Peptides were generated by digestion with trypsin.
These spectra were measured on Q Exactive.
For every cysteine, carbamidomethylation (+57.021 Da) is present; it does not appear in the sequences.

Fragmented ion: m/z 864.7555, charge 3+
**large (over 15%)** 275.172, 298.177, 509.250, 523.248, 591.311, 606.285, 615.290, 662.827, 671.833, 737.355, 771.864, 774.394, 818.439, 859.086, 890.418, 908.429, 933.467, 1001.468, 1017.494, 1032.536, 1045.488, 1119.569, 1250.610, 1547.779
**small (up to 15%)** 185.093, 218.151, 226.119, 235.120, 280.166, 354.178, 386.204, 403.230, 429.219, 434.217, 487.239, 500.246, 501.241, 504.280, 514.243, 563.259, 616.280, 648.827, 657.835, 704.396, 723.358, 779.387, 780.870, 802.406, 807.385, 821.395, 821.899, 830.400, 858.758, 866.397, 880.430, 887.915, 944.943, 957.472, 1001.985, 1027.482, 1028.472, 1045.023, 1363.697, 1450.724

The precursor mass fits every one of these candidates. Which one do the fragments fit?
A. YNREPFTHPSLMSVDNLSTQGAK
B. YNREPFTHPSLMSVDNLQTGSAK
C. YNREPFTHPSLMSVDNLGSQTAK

A fits best. Counting the matched b and y ions gives 28 for A, 26 for B and 26 for C.

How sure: confident
Fragment annotation: b8 at 1045.488, y11 at 1119.569, b7 at 908.429, y12 at 1250.610, y9 at 933.467, b8^2 at 523.248, y15 at 1547.779, a8 at 1017.494, y6 at 591.311, b11-H2O^2 at 662.827, b10-H2O^2 at 606.285, b10^2 at 615.290, b7-H2O at 890.418, y10 at 1032.536, y8 at 818.439, b11^2 at 671.833, prec-NH3^3 at 859.086, int. PSL at 298.177, y15^2 at 774.394, y3 at 275.172, b13-H2O^2 at 771.864, b12^2 at 737.355, b16^2 at 944.943, y5 at 504.280, y13 at 1363.697, b15^2 at 887.915, int. PSL-H2O at 280.166, y14 at 1450.724, b4 at 563.259, b8-H2O^2 at 514.243, b6 at 807.385, b13^2 at 780.870, int. PS at 185.093, y4 at 403.230, y7 at 704.396, a7 at 880.430, y4-NH3 at 386.204, b14-H2O^2 isotope at 821.899, b8-H2O at 1027.482, b14-H2O^2 at 821.395, b3 at 434.217, int. PSLM at 429.219, prec-H2O^3 at 858.758, b14^2 at 830.400, a6 at 779.387, int. HP at 235.120, y2 at 218.151